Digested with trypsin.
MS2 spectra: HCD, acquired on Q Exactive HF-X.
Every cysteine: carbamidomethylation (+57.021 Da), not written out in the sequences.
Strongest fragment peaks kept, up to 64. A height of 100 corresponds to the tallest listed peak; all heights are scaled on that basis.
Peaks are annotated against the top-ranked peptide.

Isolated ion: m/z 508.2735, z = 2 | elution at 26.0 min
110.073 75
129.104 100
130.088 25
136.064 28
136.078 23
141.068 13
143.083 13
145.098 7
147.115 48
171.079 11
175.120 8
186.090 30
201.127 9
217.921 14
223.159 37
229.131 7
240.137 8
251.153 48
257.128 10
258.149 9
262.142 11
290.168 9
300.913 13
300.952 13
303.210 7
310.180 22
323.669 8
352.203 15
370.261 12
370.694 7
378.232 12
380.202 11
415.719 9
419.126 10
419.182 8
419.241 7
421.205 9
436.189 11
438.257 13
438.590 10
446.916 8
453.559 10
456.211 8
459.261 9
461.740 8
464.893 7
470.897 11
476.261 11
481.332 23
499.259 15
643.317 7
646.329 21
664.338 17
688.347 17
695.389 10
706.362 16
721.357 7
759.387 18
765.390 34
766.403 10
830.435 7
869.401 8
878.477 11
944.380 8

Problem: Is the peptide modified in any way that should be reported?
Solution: No, there is none to report.

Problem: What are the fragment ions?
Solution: y_1-18 at 129.104, imm H at 110.073, y_1 at 147.115, b_2 at 251.153, a_2 at 223.159, y_6 at 765.390, y_1-17 at 130.088, imm Y at 136.078, y_2 at 310.180, y_5-18 at 646.329, y_5 at 664.338, b_6-18 at 688.347, b_6 at 706.362, b_3 at 352.203, p-18^2 at 499.259, y_7 at 878.477, y_5-18^2 at 323.669

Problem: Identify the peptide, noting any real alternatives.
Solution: HLTPQEYK (99%)

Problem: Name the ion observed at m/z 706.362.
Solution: It is b_6 at m/z 706.362: the first 6 residues (HLTPQE), charge 1+.

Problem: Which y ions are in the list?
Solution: y1, y2, y5, y6 and y7.

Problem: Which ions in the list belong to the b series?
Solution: b2, b3 and b6.